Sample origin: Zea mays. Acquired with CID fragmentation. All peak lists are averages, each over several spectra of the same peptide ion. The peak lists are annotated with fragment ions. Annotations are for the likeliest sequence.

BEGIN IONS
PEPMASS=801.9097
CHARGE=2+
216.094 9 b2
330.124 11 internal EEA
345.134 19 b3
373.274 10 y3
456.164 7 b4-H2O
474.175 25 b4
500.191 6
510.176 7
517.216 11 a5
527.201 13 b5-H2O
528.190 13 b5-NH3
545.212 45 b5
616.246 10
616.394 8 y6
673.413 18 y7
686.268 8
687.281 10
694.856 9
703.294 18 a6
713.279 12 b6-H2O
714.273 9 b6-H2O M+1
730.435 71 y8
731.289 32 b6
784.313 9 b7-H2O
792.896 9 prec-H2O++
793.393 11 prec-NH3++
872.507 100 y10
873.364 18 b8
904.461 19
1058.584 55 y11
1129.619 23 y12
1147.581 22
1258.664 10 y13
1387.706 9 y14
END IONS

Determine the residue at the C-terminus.
Lysine (K).

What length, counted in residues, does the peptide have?
16 residues.

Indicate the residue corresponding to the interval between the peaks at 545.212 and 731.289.
The gap amounts to 186.077; the matching residue is tryptophan (W) at residue mass 186.079.

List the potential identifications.
  SQEEAWAAGGSGVLLK, 99%

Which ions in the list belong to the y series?
y3, y6, y7, y8, y10, y11, y12, y13 and y14.

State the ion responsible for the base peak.
m/z 872.507 is due to y10, that is, the last 10 residues (AAGGSGVLLK), charge 1+.

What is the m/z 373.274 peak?
The ion y3 accounts for m/z 373.274: the last 3 residues (LLK), charge 1+.

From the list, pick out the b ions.
b2, b3, b4, b5, b6 and b8.